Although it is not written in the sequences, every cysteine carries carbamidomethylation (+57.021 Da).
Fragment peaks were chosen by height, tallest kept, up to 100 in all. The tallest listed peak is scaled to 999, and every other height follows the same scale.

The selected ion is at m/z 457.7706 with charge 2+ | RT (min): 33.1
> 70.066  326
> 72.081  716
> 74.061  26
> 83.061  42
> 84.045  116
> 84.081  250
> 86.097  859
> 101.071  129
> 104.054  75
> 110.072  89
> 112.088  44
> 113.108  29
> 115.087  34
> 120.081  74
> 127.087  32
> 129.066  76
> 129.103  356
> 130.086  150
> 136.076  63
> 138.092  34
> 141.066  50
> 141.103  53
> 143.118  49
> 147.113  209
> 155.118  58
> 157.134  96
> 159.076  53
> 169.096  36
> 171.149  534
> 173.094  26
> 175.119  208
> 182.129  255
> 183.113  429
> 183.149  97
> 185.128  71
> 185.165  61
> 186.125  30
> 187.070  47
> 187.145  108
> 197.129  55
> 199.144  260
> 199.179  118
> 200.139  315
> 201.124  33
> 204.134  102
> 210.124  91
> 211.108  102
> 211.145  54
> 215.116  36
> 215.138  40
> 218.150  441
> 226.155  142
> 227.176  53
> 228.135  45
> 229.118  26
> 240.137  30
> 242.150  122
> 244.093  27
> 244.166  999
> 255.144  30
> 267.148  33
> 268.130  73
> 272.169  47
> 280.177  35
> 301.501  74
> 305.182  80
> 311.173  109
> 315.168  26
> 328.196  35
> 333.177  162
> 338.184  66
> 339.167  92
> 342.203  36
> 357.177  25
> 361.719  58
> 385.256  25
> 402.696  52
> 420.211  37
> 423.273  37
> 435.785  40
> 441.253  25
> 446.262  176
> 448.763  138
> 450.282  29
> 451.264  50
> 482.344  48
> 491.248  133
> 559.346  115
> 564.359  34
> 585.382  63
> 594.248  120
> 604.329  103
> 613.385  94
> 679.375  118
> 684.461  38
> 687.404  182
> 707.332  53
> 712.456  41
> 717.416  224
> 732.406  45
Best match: QVGALLDAK
Certainty: 99%
Chemical formula: C40H71N11O13
Intensity explained: 43%
Protein: ABC transporter ATP-binding protein (OGH68_25160, A0ABY6IEV8)
Species: Streptomyces peucetius
Annotation: Imm-L/I 86.097, Imm-V 72.081, y2 218.150, y1-H2O 129.103, a2 200.139, Imm-K-NH3 84.081, y1 147.113, y7 687.404, y4 446.262, y3 333.177, y1-NH3 130.086, precursor-H2O++ 448.763, a1 101.071, internal-GAL 242.150, b7-H2O 679.375, Imm-Q-NH3 84.045, y5 559.346, b2-NH3 211.108, b4-NH3 339.167, b2-H2O 210.124, b3-NH3 268.130, b4-H2O 338.184, b5-H2O 451.264, b2 228.135, internal-LLD 342.203, y5++ 280.177, y2-NH3 201.124, b3-H2O 267.148, y3-H2O 315.168

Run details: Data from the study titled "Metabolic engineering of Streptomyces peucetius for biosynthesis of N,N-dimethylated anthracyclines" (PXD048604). Material from Streptomyces peucetius subsp. caesius was analysed. The protein sample was treated with trypsin for digestion. Run on Q Exactive HF, fragmented with HCD.